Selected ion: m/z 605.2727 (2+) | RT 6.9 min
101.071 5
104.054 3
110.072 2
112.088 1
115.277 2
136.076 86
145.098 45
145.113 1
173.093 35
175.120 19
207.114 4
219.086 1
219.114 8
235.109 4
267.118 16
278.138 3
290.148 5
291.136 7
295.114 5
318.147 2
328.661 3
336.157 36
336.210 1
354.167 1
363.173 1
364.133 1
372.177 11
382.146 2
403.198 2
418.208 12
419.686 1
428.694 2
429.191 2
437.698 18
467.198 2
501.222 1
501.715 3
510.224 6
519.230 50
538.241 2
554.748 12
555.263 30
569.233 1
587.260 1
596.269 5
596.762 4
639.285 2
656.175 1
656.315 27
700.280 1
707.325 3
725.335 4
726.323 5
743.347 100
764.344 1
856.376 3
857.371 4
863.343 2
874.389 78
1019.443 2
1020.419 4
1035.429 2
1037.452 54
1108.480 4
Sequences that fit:
  TAYMSTHQDR, firm, 99%
PTMs: none; Error: +5.3 ppm; Explained intensity: 93%; Observed mass: 1208.531 Da; Residues whose order the peaks leave open: none
Fragment assignments: 101.071 immonium Q, 104.054 immonium M, 110.072 immonium H, 112.088 immonium R-NH3, 136.076 immonium Y, 145.098 a(2), 173.093 b(2), 175.120 y(1), 207.114 int. AY-CO, 235.109 int. AY, 267.118 int. YM-CO, 290.148 y(2), 295.114 int. YM, 318.147 b(3)-H2O, 328.661 y(5)^2+, 336.157 b(3), 363.173 y(6)-H2O^2+, 364.133 int. YMS-H2O, 372.177 y(6)^2+, 382.146 int. YMS, 418.208 y(3), 428.694 y(7)-H2O^2+, 437.698 y(7)^2+, 467.198 b(4), 510.224 y(8)-H2O^2+, 519.230 y(8)^2+, 538.241 y(4)-NH3, 554.748 y(9)^2+, 555.263 y(4), 596.269 p-H2O^2+, 596.762 p-NH3^2+, 639.285 y(5)-NH3, 656.315 y(5), 725.335 y(6)-H2O, 726.323 y(6)-NH3, 743.347 y(6), 856.376 y(7)-H2O, 874.389 y(7), 1019.443 y(8)-H2O, 1020.419 y(8)-NH3, 1035.429 b(9), 1037.452 y(8), 1108.480 y(9)

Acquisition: Conditions of this sample: material: cells; genotype: wild type; treatment: electron donor: ethanol; dose: 20 mM; medium: sulfate basal medium with cobalt and vitamin B12; time: mid-exponential phase. Enzyme: trypsin. The mass spectrometer used was Orbitrap Exploris 480, with HCD as the fragmentation method.